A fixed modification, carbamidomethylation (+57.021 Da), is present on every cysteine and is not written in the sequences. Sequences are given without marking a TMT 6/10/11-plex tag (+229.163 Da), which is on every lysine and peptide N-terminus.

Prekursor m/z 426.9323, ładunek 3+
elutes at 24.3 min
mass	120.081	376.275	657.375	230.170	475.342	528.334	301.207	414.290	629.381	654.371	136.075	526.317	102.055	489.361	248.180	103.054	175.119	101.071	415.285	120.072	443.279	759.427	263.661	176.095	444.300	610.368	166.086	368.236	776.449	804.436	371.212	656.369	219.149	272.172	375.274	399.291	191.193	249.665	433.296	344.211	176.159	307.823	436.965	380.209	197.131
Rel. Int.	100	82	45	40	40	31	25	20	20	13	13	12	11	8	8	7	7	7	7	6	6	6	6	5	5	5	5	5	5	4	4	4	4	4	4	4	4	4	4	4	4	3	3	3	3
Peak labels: imm. E (102.055), imm. F (120.081), intact tag (230.170), b1 (301.207), y1 (376.275), b2 (414.290), y2 (475.342), b3 (528.334), a4 (629.381), b4 (657.375), a5 (776.449), b5 (804.436)
Ranked matches:
1. ALNEFVK (confidence 0.98)
Molecular formula: C54[13C]8H101N11[15N]2O15
Calculated mass: 1277.7749 Da
Mass error: +0.1 ppm
Share of listed intensity explained: 69%
Cleavages seen: 6 of 6
Residues the ladder does not order: none

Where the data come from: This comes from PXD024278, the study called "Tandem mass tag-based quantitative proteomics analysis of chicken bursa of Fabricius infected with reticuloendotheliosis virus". The sample was obtained from Gallus gallus. Recorded for this sample: strain: specific-pathogen-free chicken; material: bursa of Fabricius; fraction: 5. Peptides were produced with trypsin as the protease. Acquisition: HCD on Q Exactive Plus.